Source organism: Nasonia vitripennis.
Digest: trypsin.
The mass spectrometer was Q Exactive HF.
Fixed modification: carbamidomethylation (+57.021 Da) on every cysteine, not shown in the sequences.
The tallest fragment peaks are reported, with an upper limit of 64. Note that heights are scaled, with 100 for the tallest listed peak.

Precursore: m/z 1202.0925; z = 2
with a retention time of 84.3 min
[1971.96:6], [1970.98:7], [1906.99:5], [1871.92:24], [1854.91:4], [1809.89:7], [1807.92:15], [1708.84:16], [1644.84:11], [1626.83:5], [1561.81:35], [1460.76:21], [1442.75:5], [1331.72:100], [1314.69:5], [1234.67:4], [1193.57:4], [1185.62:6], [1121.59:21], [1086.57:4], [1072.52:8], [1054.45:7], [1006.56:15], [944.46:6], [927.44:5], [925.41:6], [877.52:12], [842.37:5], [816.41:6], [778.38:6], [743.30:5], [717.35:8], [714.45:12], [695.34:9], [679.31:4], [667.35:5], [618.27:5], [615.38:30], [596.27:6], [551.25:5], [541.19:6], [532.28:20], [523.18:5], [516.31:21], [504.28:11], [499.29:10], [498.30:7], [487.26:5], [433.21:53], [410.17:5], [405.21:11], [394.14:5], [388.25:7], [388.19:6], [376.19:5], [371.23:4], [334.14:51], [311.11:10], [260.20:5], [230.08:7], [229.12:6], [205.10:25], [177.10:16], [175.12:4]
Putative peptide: GFEVVYM[+15.9949]TEPIDEYVVQQLK
Assignment confidence: 99%
Modified residues: oxidation on M7
Molecular formula: C110H167N23O35S
Matched intensity: 85%
Species: Nasonia vitripennis
Identified fragments:
[1971.96:6] = unknown, [1970.98:7] = y16, [1906.99:5] = unknown, [1871.92:24] = y15, [1854.91:4] = unknown, [1809.89:7] = unknown, [1807.92:15] = y15-CH4SO, [1708.84:16] = y14, [1644.84:11] = y14-CH4SO, [1626.83:5] = unknown, [1561.81:35] = y13, [1460.76:21] = y12, [1442.75:5] = y12-H2O, [1331.72:100] = y11, [1314.69:5] = y11-NH3, [1234.67:4] = y10, [1193.57:4] = parent-NH3 2+, [1185.62:6] = unknown, [1121.59:21] = y9, [1086.57:4] = unknown, [1072.52:8] = unknown, [1054.45:7] = b9-H2O, [1006.56:15] = y8, [944.46:6] = unknown, [927.44:5] = unknown, [925.41:6] = b8-H2O, [877.52:12] = y7, [842.37:5] = b7, [816.41:6] = unknown, [778.38:6] = b7-CH4SO, [743.30:5] = unknown, [717.35:8] = PIDEYV internal, [714.45:12] = y6, [695.34:9] = b6, [679.31:4] = unknown, [667.35:5] = a6, [618.27:5] = PIDEY internal, [615.38:30] = y5, [596.27:6] = unknown, [551.25:5] = unknown, [541.19:6] = YM[+15.9949]TE internal, [532.28:20] = b5, [523.18:5] = unknown, [516.31:21] = y4, [504.28:11] = a5, [499.29:10] = y4-NH3, [498.30:7] = y4-H2O, [487.26:5] = unknown, [433.21:53] = b4, [410.17:5] = VYM[+15.9949] internal, [405.21:11] = a4, [394.14:5] = unknown, [388.25:7] = y3, [388.19:6] = unknown, [376.19:5] = FEV internal, [371.23:4] = y3-NH3, [334.14:51] = b3, [311.11:10] = YM[+15.9949] internal, [260.20:5] = y2, [230.08:7] = unknown, [229.12:6] = EV internal, [205.10:25] = b2, [177.10:16] = a2, [175.12:4] = unknown